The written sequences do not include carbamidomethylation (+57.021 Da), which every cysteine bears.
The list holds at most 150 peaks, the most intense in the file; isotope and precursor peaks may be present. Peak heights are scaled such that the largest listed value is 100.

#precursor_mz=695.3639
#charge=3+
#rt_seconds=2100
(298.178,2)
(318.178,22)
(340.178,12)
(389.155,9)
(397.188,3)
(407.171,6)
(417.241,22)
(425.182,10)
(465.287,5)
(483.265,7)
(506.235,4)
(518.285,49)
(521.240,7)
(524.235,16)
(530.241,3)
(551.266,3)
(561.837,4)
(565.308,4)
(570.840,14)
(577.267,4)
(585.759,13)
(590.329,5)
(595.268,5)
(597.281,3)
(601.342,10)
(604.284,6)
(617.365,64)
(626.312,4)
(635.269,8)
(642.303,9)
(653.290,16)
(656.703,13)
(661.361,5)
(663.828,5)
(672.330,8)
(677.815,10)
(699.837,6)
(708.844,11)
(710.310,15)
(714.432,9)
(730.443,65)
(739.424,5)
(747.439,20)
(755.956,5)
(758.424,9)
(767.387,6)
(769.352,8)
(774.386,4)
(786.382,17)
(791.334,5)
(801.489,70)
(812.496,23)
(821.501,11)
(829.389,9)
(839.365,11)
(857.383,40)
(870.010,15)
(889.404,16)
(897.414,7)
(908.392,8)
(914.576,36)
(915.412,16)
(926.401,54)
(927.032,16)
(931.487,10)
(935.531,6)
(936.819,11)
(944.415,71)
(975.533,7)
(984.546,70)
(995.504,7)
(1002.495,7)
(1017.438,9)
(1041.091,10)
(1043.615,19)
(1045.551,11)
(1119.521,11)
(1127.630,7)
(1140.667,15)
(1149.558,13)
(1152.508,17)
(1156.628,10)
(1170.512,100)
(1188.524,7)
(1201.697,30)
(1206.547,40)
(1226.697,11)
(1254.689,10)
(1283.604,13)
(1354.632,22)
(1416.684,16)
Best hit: EASHVEGFSPELALVTVGGGK
Assignment confidence: 99%
Mods: none; Chemical formula: C92H146N24O31; Bond coverage: 12 of 20; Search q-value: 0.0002
Interpreted peaks:
- y(4)+, 318.18
- y(5)+, 417.24
- y(7)+, 617.37
- y(8)+, 730.44
- y(9)+, 801.49
- y(10)+, 914.58
- y(11)+, 1043.62
- y(12)+, 1140.67
- y(12)++, 570.84
- b(4)+, 425.18
- b(6)+, 653.29
- b(7)+, 710.31
- b(8)+, 857.38
- b(9)+, 944.42
- b(10)++, 521.24
- b(11)+, 1170.51
- b(11)++, 585.76
- b(12)+, 1283.60
- b(12)++, 642.30
- b(13)+, 1354.63
- b(13)++, 677.82
- y(12)-H2O++, 561.84
- b(4)-H2O+, 407.17
- b(5)-H2O+, 506.24
- b(6)-H2O+, 635.27
- b(8)-H2O+, 839.37
- b(9)-H2O+, 926.40
- b(11)-H2O+, 1152.51
- a(4)+, 397.19
- a(8)+, 829.39

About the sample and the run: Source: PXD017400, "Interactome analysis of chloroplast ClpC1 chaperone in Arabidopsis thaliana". Origin (species): Arabidopsis thaliana. Recorded for this sample: material: rosette leaf, StrepTactin affinity eluate. Proteolysis was carried out with trypsin. Data were collected on Q Exactive.